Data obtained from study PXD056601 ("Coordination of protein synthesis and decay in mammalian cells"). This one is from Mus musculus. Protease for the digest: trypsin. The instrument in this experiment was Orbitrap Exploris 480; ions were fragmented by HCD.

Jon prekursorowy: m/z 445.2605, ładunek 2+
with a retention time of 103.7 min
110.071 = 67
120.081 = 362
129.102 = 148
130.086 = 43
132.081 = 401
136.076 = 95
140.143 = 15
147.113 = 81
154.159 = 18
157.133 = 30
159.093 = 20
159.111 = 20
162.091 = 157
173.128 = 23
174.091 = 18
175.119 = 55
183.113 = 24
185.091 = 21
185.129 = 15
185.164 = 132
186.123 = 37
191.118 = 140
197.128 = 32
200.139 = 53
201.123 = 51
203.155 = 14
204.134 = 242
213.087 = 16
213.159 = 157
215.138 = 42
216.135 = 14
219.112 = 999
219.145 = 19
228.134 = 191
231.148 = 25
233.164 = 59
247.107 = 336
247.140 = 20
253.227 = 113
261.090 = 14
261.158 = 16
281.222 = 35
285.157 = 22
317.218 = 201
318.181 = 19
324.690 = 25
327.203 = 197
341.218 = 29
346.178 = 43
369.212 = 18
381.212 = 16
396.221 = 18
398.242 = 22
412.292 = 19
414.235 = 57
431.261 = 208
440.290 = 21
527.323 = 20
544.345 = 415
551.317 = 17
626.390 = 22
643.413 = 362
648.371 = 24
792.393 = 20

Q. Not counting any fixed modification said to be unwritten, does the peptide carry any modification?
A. Yes, the peptide bears oxidation on M1.

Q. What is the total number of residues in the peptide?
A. Length: 8 residues.

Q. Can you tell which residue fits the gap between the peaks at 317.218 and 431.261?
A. The difference is 114.043, which corresponds to asparagine (N), residue mass 114.043.

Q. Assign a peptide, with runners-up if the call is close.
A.
1. M[Oxidation]VVINGLK (95%)

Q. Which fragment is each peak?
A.
  544.345 y5
  643.413 y6
  431.261 y4
  317.218 y3
  327.203 internal VIN
  228.134 internal IN
  213.159 internal VI
  129.102 y1-H2O
  185.164 internal VI-CO
  147.113 y1
  414.235 y4-NH3
  200.139 internal IN-CO
  130.086 y1-NH3
  346.178 b3
  183.113 b2-CH4SO
  626.390 y6-NH3
  398.242 internal INGL
  285.157 internal ING
  527.323 y5-NH3
  318.181 a3
  216.135 y4++

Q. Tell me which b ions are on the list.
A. b3.

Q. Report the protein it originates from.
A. Cytochrome P450 2D11 (Cyp2d11, P24457), residues 81 to 88 (not unique: other genes encoding it, 2).

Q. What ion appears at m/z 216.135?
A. m/z 216.135 is labelled y4++, which refers to the last 4 residues (NGLK), charge 2+.